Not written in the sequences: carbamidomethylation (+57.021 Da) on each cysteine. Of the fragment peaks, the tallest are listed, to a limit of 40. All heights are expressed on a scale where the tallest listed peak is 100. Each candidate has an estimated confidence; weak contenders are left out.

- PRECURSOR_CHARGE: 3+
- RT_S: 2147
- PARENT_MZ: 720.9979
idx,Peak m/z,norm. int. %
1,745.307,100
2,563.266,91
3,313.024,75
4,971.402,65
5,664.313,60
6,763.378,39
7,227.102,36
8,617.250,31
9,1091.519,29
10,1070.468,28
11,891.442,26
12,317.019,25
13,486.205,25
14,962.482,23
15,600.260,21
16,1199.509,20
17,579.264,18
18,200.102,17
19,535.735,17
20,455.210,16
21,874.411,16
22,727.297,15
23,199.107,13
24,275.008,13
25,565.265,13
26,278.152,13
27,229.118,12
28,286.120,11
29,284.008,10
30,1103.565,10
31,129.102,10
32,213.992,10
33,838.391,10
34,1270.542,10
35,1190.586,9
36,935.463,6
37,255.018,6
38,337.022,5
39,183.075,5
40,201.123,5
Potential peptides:
  ERSEDQPEVEAQVTPGMMK (0.99)
PTMs: none
Calculated monoisotopic mass: 2159.9827 Da
Mass error: -5.0 ppm
Backbone bonds with an ion: 10 of 18
Protein match: Thioredoxin domain-containing protein 3 (NME8, Q8N427)
Location: 250-268
Measured neutral mass: 2159.972 Da
Assigned peaks: b6 745.307; y5 563.266; b8 971.402; y6 664.313; y7 763.378; int(PE) 227.102; b5 617.250; y10 1091.519; b9 1070.468; y8 891.442; b8++ 486.205; y9 962.482; b10++ 600.260; b10 1199.509; int(AQ) 200.102; b9++ 535.735; int(PEVE) 455.210; y8-NH3 874.411; b6-H2O 727.297; int(TP) 199.107; y2 278.152; int(EV) 229.118; int(PGM) 286.120; y1-H2O 129.102; b11 1270.542; y11 1190.586; int(VT) 201.123

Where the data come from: The biological material was derived from Homo sapiens. Fragment ions were generated by HCD.